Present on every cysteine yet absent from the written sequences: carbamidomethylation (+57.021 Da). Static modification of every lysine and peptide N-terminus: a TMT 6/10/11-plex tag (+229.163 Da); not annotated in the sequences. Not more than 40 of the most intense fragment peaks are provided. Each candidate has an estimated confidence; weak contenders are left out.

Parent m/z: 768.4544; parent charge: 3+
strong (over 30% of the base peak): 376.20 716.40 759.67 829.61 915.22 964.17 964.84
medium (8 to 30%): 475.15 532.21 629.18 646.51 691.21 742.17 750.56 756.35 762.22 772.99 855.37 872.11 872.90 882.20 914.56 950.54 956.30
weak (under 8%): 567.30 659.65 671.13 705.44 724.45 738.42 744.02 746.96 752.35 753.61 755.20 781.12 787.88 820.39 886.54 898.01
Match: NVTFSQQVANILLNGVK
Match probability: 0.90
Chemical formula: C98[13C]8H177N25[15N]2O29
Backbone bonds with an ion: 9 of 16
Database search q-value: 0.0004
Source protein: Proton-associated sugar transporter A (Slc45a1, Q8BIV7)
Protein positions: 478-494
Taxon: Mus musculus
Neutral mass: 2302.341 Da
Assigned peaks: b11²⁺ (716.40); b16²⁺ (964.84); y1 (376.20); b13²⁺ (829.61); y5 (759.67); b15²⁺ (915.22); y4 (646.51); b12²⁺ (772.99); y3 (532.21); y2 (475.15); y6-NH3 (855.37); b4 (691.21); y4-NH3 (629.18); b8²⁺ (567.30); b14²⁺ (886.54); b13-H2O²⁺ (820.39); b10²⁺ (659.65)

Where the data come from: Sample source (organism): Mus musculus. Protein digestion was performed with trypsin. The technique used to fragment the peptides was CID. Fragments were measured at unit resolution, so match them within 0.5 m/z.